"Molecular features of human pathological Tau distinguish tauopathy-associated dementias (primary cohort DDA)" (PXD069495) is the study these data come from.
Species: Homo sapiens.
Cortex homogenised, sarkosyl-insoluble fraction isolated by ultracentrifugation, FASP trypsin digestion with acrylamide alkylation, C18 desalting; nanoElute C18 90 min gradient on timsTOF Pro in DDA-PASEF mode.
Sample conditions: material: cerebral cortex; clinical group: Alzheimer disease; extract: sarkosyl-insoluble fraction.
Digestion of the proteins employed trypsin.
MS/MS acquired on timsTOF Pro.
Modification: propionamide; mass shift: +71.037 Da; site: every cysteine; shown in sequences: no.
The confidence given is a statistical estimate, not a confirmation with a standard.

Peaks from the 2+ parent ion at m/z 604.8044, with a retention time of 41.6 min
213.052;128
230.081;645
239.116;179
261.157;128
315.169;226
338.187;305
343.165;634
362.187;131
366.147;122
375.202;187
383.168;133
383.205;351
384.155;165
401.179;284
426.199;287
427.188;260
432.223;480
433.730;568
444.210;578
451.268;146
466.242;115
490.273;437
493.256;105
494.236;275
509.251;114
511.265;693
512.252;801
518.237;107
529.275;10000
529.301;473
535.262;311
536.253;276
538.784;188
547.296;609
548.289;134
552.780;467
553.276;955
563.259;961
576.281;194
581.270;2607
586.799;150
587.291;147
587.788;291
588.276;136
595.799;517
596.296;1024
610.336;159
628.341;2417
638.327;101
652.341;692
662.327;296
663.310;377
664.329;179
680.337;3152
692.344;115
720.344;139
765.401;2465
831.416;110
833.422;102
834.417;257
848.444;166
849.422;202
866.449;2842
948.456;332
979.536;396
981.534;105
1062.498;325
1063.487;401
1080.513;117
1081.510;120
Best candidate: DNITHVPGGGNK, probability 99%
Modifications: none
Intensity explained: 85%
Backbone bonds with an ion: 10 of 11
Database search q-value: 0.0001
Protein match: Microtubule-associated protein tau (MAPT, P10636)
Taxon: Homo sapiens
Neutral mass: 1207.594 Da
Stretches of unproven order: none
Peak annotations: y2 = 261.157, y4 = 375.202, y5 = 432.223, y6 = 529.275, y7 = 628.341, y8 = 765.401, y8 2+ = 383.205, y9 = 866.449, y9 2+ = 433.730, y10 = 979.536, y10 2+ = 490.273, y11 2+ = 547.296, b2 = 230.081, b3 = 343.165, b4 = 444.210, b5 = 581.270, b6 = 680.337, b8 = 834.417, b10 = 948.456, b11 = 1062.498, y6-NH3 = 512.252, y9-H2O = 848.444, y9-NH3 = 849.422, y11-NH3 2+ = 538.784, b2-NH3 = 213.052, b4-H2O = 426.199, b4-NH3 = 427.188, b5-H2O = 563.259, b6-H2O = 662.327, b6-NH3 = 663.310, a3 = 315.169, a5 = 553.276, a6 = 652.341, parent-H2O 2+ = 595.799, parent-NH3 2+ = 596.296, int. TH = 239.116, int. PGGGN = 383.168, int. ITHV = 451.268, int. NITH = 466.242